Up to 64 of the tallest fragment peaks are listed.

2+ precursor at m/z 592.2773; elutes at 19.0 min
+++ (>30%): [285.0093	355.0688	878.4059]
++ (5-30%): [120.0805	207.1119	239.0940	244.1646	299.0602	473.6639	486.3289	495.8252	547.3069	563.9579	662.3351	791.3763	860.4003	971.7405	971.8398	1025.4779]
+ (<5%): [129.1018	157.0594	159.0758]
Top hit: ASFSEDVEATK
Match confidence: 0.99
Formula: C50H78N12O21
Error: -0.3 ppm
Protein match: glutamine--tRNA ligase (SS50377_18464, V6LCI5)
Order not shown by the fragments: A1-S2, V7-K11
Fragment matches: imm. F = 120.0805; y1-H2O = 129.1018; b2 = 159.0758; y5 = 547.3069; y6 = 662.3351; y7 = 791.3763; y8-H2O = 860.4003; y8 = 878.4059; y9 = 1025.4779

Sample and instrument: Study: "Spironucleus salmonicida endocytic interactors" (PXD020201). The material is from Spironucleus salmonicida. Sample conditions: extract: native anti-HA co-immunoprecipitation eluate. Digestion: trypsin. Which instrument? Orbitrap Fusion Lumos.